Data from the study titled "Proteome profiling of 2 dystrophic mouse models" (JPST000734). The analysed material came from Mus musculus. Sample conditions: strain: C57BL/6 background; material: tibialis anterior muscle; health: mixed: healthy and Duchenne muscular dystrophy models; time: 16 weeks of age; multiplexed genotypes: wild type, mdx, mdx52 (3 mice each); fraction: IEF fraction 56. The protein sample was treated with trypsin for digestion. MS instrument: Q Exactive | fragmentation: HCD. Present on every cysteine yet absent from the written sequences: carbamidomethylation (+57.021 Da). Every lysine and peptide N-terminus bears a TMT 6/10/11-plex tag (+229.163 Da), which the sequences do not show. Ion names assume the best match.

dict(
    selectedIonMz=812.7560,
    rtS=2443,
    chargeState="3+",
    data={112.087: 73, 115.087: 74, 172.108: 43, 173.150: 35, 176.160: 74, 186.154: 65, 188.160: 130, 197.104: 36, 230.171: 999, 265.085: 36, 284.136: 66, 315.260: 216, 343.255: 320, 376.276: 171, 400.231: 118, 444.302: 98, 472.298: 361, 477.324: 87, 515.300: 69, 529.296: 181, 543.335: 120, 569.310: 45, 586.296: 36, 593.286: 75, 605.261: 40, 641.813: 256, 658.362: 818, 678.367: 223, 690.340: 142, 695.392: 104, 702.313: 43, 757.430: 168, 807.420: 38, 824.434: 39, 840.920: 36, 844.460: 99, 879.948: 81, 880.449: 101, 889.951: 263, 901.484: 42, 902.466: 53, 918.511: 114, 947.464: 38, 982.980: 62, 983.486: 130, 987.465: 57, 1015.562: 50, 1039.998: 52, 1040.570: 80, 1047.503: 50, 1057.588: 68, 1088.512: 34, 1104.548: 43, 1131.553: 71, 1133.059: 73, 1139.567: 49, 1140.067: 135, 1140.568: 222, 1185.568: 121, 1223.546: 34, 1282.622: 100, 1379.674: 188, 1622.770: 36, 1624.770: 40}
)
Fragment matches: none
Assignment: no reliable match
Measured neutral mass: 2435.246 Da